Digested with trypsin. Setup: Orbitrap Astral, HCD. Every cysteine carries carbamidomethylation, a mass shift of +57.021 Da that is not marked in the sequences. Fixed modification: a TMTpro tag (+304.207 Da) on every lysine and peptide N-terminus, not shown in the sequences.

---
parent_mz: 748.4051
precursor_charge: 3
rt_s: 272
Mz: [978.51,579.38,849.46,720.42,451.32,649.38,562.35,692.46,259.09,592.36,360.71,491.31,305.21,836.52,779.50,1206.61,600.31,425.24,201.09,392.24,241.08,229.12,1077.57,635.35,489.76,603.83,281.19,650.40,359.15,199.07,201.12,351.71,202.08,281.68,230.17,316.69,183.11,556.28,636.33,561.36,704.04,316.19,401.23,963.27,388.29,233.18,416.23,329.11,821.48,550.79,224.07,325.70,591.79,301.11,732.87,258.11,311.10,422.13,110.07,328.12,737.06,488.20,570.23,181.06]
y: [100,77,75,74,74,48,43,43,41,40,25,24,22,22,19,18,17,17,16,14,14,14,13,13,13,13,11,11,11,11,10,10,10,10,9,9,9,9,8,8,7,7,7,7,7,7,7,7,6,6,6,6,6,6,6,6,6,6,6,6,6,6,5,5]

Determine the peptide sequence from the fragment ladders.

For the precursor at m/z 748.4051 in charge state 3+, the neutral mass is 2242.193 Da.

Reading the y ions from the C-terminus, with water plus a proton (19.018) as the start:
y1 451.32: +432.30 = K(+304.21)
y2 579.38: +128.06 = Q
y3 692.46: +113.08 = L/I
y4 779.50: +87.04 = S
y5 836.52: +57.02 = G
Remaining mass between the last y ion and MH+: 1406.68 = an unread stretch

Start at 1.007 (a proton) and follow the b series from the N-terminus:
b1 392.24: +391.23 = S with the terminal +304.21
b2 491.31: +99.07 = V
b3 592.36: +101.05 = T
b4 649.38: +57.02 = G
b5 720.42: +71.04 = A
b6 849.46: +129.04 = E
b7 978.51: +129.05 = E
b8 1077.57: +99.06 = V
b9 1206.61: +129.04 = E

The complement of y 836.52 lies 201.08 from b 1206.61: tentatively N + S, order unknown

Reading, N- to C-terminus: SVTGAEEVE<201.08>GSLQK (unresolved stretches are given as masses). I and L are not distinguished.

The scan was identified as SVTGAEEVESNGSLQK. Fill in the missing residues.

The gap of 201.08 is SN, calculated 201.075.
Total: 2242.194 Da calculated, 2242.193 Da from the precursor.

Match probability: 99%
Interpreted peaks:
y1 451.32
y2 579.38
y3 692.46
y4 779.50
y5 836.52
b1 392.24
b2 491.31
b3 592.36
b4 649.38
b5 720.42
b6 849.46
b7 978.51
b8 1077.57
b9 1206.61
y2-H2O 561.36
y2-NH3 562.35
y2-NH3++ 281.68
internal-VT-H2O 183.11
internal-AE 201.09
internal-VT 201.12
internal-SN 202.08
internal-EV 229.12
internal-EE-H2O 241.08
internal-GAE 258.11
internal-EE 259.09
internal-TGAE 359.15
intact tag 305.21